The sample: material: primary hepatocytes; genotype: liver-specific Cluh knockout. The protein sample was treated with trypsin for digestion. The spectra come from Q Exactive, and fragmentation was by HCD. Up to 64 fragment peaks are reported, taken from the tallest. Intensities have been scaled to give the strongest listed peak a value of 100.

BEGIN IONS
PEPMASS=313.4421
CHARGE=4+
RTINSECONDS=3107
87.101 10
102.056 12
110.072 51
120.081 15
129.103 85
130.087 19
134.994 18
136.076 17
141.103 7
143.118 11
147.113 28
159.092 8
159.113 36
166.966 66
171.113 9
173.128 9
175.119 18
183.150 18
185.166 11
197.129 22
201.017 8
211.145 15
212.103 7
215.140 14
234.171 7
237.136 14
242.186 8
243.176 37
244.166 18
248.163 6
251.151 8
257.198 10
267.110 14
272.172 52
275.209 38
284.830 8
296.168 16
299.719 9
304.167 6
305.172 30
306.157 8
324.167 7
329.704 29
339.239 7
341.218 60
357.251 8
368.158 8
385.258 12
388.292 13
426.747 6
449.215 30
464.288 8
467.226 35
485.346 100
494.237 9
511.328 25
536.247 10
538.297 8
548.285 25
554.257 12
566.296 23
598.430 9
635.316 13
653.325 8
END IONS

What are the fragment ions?
y1 +K at 147.113, y2 +K at 275.209, y3 +I at 388.292, y4 +P at 485.346, y4(2+) at 243.176, y5 +L at 598.430, y5(2+) at 299.719, b3 +SVH at 324.167, b5 +ET at 554.257, b6 +V at 653.325, y1-18 at 129.103, y1-17 at 130.087, y2-18 at 257.198, b3-18 at 306.157, b5-18 at 536.247, b6-18 at 635.316, a2 at 159.113, int. PIK at 339.239, int. HET at 368.158, int. VHET at 467.226, E immonium at 102.056, H immonium at 110.072

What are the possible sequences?
SVHETVLPIKK, probability 0.99

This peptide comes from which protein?
Methyl-CpG-binding protein 2 (Mecp2, Q9Z2D6), residues 295 to 305.